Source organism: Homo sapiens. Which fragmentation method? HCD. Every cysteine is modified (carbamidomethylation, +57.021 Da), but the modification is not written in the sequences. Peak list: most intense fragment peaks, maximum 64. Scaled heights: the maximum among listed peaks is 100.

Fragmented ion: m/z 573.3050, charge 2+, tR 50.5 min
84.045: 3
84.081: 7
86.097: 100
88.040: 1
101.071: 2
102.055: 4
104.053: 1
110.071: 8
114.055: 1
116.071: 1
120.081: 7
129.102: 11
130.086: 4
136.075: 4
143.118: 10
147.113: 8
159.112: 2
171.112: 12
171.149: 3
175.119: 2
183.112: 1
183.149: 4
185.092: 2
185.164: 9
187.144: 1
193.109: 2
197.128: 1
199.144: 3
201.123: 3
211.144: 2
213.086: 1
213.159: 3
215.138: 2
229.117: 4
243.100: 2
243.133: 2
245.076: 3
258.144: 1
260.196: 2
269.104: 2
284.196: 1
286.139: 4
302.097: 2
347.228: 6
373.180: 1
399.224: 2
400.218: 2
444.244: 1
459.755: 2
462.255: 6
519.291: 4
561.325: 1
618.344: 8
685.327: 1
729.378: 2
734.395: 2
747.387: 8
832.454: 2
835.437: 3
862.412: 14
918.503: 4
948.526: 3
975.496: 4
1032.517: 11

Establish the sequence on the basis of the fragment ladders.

Precursor (2+) at m/z 573.3050: neutral mass 1144.595 Da.

Take water plus a proton (19.018) as the start and read the y series from the C-terminus:
y1 147.113: +128.095 = K
y2 260.196: +113.083 = L/I
y3 347.228: +87.032 = S
y4 462.255: +115.027 = D
y5 561.325: +99.070 = V
y6 618.344: +57.019 = G
y7 747.387: +129.043 = E
y8 862.412: +115.025 = D
y9 975.496: +113.084 = L/I
y10 1032.517: +57.021 = G
Subtract the last y ion from the whole peptide (MH+): 113.09 = L/I

From a start of one proton (1.007), the b ions read from the N-terminal end:
b2 171.112: +170.105 = a gap that fits A + V, or G + L/I (order open)
b3 284.196: +113.084 = L/I
b4 399.224: +115.028 = D

It matches LGLDEGVDSLK, which is 1144.598 Da by calculation. Telling L from I takes more than these masses.

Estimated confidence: 0.99
Ions assigned: immonium E-H2O (84.045); immonium K-NH3 (84.081); immonium L/I (86.097); immonium D (88.040); immonium E (102.055); y(1)-H2O (129.102); y(1)-NH3 (130.086); a(2) (143.118); y(1) (147.113); b(2) (171.112); int SL-H2O (183.112); int SL (201.123); int LD (229.117); int DE (245.076); y(2) (260.196); b(3) (284.196); int GLD (286.139); int DEG (302.097); y(3) (347.228); b(4) (399.224); y(4)-H2O (444.244); y(4) (462.255); y(5) (561.325); y(6) (618.344); y(7)-H2O (729.378); y(7) (747.387); y(8) (862.412); y(9) (975.496); y(10) (1032.517)